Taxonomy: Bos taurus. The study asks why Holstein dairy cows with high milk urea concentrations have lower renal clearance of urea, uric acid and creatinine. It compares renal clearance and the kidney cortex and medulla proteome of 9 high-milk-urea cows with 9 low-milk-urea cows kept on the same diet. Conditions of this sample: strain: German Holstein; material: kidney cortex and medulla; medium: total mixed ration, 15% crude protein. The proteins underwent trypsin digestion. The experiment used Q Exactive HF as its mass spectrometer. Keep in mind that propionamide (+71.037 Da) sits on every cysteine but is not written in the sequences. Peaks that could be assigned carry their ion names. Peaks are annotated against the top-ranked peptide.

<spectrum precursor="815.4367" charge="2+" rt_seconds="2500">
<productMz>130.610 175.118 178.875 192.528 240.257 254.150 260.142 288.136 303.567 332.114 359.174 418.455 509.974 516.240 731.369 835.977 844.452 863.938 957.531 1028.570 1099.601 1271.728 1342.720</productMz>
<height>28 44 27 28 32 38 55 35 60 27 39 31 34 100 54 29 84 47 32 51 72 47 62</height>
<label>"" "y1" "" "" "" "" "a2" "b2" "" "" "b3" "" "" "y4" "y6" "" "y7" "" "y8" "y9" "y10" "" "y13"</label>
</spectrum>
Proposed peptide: LCAATAAILSKPEDR, probability 99%
Modifications: only the fixed ones
Chemical formula: C69H120N20O23S
Theoretical neutral mass: 1628.8556 Da
Error: +2.0 ppm
Intensity explained: 60%
Backbone bonds with an ion: 9 of 14
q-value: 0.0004